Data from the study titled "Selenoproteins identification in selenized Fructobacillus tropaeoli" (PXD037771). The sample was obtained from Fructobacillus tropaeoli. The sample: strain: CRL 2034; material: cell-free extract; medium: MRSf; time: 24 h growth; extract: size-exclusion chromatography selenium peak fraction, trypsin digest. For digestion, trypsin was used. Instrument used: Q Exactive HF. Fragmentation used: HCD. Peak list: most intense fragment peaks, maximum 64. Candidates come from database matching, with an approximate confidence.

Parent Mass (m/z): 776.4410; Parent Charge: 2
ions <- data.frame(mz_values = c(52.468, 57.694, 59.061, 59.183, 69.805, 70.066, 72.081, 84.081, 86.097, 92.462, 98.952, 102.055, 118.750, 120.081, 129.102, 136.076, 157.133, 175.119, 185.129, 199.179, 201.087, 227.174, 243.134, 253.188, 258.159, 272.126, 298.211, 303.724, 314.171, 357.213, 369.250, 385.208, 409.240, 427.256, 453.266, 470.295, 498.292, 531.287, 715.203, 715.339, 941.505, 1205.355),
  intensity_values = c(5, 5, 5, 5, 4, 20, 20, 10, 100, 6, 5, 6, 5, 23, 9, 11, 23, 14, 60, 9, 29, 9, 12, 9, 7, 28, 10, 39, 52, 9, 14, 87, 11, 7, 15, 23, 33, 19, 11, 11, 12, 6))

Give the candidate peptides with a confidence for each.
1. LAEAILPVVDNLER, 0.99

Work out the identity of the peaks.
m/z 175.119: y(1)
m/z 531.287: y(4)
m/z 941.505: y(8)
m/z 185.129: b(2)
m/z 314.171: b(3)
m/z 385.208: b(4)
m/z 498.292: b(5)
m/z 157.133: a(2)
m/z 357.213: a(4)
m/z 470.295: a(5)
m/z 199.179: internal IL-CO
m/z 201.087: internal AE
m/z 227.174: internal IL
m/z 243.134: internal LE
m/z 272.126: internal AEA
m/z 298.211: internal AIL
m/z 427.256: internal EAIL
m/z 70.066: imm P
m/z 72.081: imm V
m/z 86.097: imm L/I
m/z 102.055: imm E